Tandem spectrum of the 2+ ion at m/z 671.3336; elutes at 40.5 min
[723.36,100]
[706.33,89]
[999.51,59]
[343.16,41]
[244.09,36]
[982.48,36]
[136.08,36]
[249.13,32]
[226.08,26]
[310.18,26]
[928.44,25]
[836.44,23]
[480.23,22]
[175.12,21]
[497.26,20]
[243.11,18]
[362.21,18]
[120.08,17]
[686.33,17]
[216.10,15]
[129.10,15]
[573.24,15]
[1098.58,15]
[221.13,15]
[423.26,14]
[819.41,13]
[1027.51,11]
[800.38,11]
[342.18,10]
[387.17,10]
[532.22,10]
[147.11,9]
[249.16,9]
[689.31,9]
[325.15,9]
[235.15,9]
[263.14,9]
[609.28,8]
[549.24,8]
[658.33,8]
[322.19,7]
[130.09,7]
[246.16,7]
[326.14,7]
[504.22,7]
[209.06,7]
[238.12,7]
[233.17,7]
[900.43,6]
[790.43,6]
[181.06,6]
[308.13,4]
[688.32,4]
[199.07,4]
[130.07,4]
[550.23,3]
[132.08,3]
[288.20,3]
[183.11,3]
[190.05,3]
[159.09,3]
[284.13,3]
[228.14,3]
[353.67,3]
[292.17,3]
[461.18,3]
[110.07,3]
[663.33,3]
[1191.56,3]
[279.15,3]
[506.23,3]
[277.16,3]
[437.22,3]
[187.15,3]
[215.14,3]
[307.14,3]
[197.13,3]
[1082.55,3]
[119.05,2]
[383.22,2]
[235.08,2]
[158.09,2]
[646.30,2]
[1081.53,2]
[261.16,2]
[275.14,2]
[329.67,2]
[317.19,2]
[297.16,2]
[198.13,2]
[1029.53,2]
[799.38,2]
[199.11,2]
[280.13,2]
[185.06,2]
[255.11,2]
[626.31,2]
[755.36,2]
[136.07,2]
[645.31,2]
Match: N[Deamidated]QVYLPENHAR
Assignment confidence: 0.60
Other possibilities: NQ[Deamidated]VYLPENHAR (0.35)
The fragments leave the site open.
Protein match: 1-aminocyclopropane-1-carboxylate synthase-like protein 1 (ACCS, Q96QU6); Location: 374-384; Species: Homo sapiens; Observed mass: 1340.653 Da
Labelled peaks under the best match: 723.36 -> y6; 706.33 -> y6-NH3; 999.51 -> y8; 343.16 -> b3; 244.09 -> b2; 982.48 -> y8-NH3; 136.08 -> imm. Y; 226.08 -> b2-H2O; 836.44 -> y7; 480.23 -> y4-NH3; 175.12 -> y1; 497.26 -> y4; 216.10 -> a2; 1098.58 -> y9; 819.41 -> y7-NH3; 249.16 -> int(YL-CO); 325.15 -> b3-H2O; 235.15 -> int(VY-CO); 263.14 -> int(VY); 609.28 -> y5-NH3; 549.24 -> int(PENHA); 246.16 -> y2; 326.14 -> b3-NH3; 228.14 -> int(QV); 353.67 -> y6-NH3++; 110.07 -> imm. H; 506.23 -> b4; 277.16 -> int(YL); 383.22 -> y3; 158.09 -> y1-NH3; 626.31 -> y5

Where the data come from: Origin (species): Homo sapiens. Fragmentation method: HCD.